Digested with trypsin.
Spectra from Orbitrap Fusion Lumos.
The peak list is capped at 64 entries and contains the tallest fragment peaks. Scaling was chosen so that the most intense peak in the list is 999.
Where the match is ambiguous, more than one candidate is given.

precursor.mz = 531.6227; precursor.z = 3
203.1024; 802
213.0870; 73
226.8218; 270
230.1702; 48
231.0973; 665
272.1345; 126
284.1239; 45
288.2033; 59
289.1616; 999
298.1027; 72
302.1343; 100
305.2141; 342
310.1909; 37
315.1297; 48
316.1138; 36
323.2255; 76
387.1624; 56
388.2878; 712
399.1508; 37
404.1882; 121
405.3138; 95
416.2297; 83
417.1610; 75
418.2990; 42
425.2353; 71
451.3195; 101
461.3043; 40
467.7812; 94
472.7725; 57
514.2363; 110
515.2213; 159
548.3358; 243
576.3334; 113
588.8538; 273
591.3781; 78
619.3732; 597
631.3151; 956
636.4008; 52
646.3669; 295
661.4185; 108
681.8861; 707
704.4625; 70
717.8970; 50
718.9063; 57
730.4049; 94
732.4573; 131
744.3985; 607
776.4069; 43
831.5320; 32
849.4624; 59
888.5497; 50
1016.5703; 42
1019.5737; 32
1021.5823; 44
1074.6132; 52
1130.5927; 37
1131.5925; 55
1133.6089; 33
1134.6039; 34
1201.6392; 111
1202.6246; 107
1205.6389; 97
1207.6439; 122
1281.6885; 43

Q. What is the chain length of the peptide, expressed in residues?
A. 11 residues in total.

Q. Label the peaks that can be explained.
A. y2 289.1616, y3 404.1882, y5 631.3151, y6 744.3985, y7(2+) 588.8538, y8(2+) 646.3669, y9(2+) 681.8861, b2 231.0973, b3 302.1343, b4 417.1610, b5 849.4624, b5(2+) 425.2353, y2-17 272.1345, y3-17 387.1624, y4-18 514.2363, y4-17 515.2213, b2-18 213.0870, b3-18 284.1239, b4-18 399.1508, b5-18(2+) 416.2297, b6-18(2+) 472.7725, a2 203.1024, int EAD-18 298.1027, int EAD 316.1138, int DK(tmtpro) 548.3358, int ADK(tmtpro) 619.3732, int DK(tmtpro)L 661.4185, int ADK(tmtpro)L 732.4573, whole tag 305.2141

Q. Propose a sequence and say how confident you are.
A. TEADK(tmtpro)LVQDNR
Confidence in the match: 99%